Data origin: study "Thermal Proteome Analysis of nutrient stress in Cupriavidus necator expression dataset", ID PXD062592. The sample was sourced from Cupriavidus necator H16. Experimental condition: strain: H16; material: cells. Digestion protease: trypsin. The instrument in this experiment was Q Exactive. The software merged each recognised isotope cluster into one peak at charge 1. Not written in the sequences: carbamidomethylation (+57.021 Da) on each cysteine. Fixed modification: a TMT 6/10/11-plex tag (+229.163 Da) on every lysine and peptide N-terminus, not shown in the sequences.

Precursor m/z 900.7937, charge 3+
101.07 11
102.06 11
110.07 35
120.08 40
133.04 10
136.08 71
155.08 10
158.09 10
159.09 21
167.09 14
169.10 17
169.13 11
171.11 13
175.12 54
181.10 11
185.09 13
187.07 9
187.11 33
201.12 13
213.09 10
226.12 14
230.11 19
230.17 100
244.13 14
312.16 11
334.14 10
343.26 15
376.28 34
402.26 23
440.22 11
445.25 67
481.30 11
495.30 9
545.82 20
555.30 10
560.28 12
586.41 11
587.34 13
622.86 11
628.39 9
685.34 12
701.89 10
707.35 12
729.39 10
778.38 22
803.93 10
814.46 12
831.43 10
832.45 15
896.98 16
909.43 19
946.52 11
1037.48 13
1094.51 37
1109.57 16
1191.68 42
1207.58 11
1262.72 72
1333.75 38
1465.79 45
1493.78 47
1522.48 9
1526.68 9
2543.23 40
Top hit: SKEWTTAACLGQMAFDAAGAR [firm, 99%]
PTMs: only the fixed ones
Theoretical neutral mass: 2699.3565 Da
Precursor error: +1.0 ppm
Matched intensity: 62%
Cleavages seen: 15 of 20
Protein: Cyanate hydratase (cynS, Q0K572)
Location: 31-51
Species: Cupriavidus necator
Observed mass: 2699.359 Da
Peaks accounted for:
101.07 11 imm Q
102.06 11 imm E
110.07 35 ?
120.08 40 imm F
133.04 10 imm C(cam)
136.08 71 ?
155.08 10 ?
158.09 10 y1-NH3+
159.09 21 imm W
167.09 14 ?
169.10 17 ?
169.13 11 ?
171.11 13 int. LG
175.12 54 y1+
181.10 11 ?
185.09 13 ?
187.07 9 int. DA
187.11 33 ?
201.12 13 ?
213.09 10 ?
226.12 14 int. TAA-H2O
230.11 19 ?
230.17 100 tag ion
244.13 14 int. TAA
312.16 11 ?
334.14 10 int. AFD
343.26 15 ?
376.28 34 ?
402.26 23 b3++
440.22 11 ?
445.25 67 y5+
481.30 11 ?
495.30 9 b4++
545.82 20 b5++
555.30 10 ?
560.28 12 y6+
586.41 11 ?
587.34 13 b6-H2O++
622.86 11 b7-H2O++
628.39 9 ?
685.34 12 ?
701.89 10 ?
707.35 12 y7+
729.39 10 ?
778.38 22 y8+
803.93 10 b10++
814.46 12 ?
831.43 10 ?
832.45 15 b11++
896.98 16 ?
909.43 19 y9+
946.52 11 ?
1037.48 13 y10+
1094.51 37 y11+
1109.57 16 ?
1191.68 42 b6+
1207.58 11 y12+
1262.72 72 b7+
1333.75 38 b8+
1465.79 45 a9+
1493.78 47 b9+
1522.48 9 ?
1526.68 9 ?
2543.23 40 ?